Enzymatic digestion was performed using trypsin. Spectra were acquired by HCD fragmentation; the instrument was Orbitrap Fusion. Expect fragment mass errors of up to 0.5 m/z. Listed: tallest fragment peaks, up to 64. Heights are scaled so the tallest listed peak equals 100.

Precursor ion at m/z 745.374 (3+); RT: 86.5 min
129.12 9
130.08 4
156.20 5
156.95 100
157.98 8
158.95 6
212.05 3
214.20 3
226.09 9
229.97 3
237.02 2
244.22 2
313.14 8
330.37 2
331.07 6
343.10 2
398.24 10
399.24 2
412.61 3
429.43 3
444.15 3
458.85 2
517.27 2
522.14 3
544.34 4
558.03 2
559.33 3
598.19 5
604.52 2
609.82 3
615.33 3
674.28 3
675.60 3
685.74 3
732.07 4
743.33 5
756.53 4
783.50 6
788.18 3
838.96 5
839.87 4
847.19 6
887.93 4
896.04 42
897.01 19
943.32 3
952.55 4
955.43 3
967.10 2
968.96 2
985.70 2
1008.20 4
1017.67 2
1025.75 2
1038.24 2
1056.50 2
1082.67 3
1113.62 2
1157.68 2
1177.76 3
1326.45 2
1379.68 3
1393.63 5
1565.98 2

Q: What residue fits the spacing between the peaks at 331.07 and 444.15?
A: gap=113.08; residue=leucine or isoleucine (L/I); residue mass=113.08

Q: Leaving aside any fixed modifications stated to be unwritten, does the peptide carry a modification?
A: No.

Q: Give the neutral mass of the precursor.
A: Using (m/z − 1.00728) × 3, the mass is 2233.100 Da.

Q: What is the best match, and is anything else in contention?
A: TTQIPQWCVEYMRSLPGPK
Certainty: 99%

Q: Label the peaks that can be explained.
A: 129.12 = y1-H2O, 156.95 = b3-H2O 2+, 226.09 = y2-H2O, 244.22 = y2, 313.14 = b3-H2O, 331.07 = b3, 398.24 = y4, 399.24 = y4 isotope, 444.15 = b4, 598.19 = y6, 783.50 = y13 2+, 896.04 = y15 2+, 952.55 = y16 2+, 1379.68 = y12

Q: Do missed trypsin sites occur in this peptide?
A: Missed sites: 1, after R13.